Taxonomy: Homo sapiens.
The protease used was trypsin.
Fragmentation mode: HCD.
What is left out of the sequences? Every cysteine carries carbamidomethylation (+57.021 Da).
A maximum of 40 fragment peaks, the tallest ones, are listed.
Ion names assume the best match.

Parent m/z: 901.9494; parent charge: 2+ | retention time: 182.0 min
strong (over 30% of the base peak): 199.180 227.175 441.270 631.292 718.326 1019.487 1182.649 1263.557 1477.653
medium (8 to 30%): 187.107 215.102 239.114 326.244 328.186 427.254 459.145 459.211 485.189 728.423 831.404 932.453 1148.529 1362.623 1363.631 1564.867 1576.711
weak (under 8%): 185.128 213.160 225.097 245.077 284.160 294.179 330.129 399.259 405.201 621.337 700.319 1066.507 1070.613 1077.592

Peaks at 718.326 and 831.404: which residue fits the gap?
The gap is 113.078, which matches leucine or isoleucine (L/I), residue mass 113.084.

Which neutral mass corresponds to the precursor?
Using (m/z − 1.00728) × 2, the mass is 1801.884 Da.

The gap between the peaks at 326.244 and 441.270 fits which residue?
Here the gap is 115.026, a match for aspartate (D) with its residue mass of 115.027.

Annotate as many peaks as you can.
y5: 631.29
b2: 227.18
a2: 199.18
y6: 718.33
y11: 1263.56
y9: 1019.49
y13: 1477.65
b4: 441.27
int. LVD: 328.19
y10: 1148.53
y14: 1576.71
y7: 831.40
y12 isotope: 1363.63
b3: 326.24
y12: 1362.62
y8: 932.45
int. VD: 215.10
int. VD-CO: 187.11
int. LVDV: 427.25
int. PEEQ(+0.98): 485.19
int. DVD: 330.13
y6-H2O: 700.32
int. LV: 213.16
y3: 405.20
int. DE: 245.08

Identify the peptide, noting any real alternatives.
LLVDVDESTLSPEEQ(+0.98)K, confident

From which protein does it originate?
Splicing factor 3B subunit 1 (SF3B1, O75533), residues 478 to 493.